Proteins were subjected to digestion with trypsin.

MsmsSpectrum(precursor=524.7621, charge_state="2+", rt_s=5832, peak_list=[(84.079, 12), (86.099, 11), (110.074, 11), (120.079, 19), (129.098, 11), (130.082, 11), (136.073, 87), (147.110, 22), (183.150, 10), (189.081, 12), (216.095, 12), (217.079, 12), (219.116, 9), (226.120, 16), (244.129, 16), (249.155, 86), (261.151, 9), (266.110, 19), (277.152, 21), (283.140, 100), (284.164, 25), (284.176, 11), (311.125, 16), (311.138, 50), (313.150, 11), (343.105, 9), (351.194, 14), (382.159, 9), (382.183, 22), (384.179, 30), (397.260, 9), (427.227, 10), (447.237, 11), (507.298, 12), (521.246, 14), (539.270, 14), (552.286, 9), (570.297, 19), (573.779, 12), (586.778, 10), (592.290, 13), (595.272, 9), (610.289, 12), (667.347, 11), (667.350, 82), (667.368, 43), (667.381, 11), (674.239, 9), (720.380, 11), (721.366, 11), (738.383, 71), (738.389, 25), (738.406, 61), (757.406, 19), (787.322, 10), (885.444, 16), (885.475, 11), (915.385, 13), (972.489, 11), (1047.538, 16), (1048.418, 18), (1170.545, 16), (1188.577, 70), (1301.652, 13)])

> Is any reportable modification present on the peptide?
None.

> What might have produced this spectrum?
1. YFAPTNAHK | 0.99

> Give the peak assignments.
283.14	a2
136.07	immonium Y
667.35	y6
311.14	b2
738.39	y7
120.08	immonium F
570.30	y5
521.25	int PTNAH
84.08	immonium K-NH3
313.15	int PTN
720.38	y7-H2O
721.37	y7-NH3
552.29	y5-H2O

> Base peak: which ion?
The annotation at m/z 283.140 is a2, which stands for the first 2 residues (YF), charge 1+, minus CO.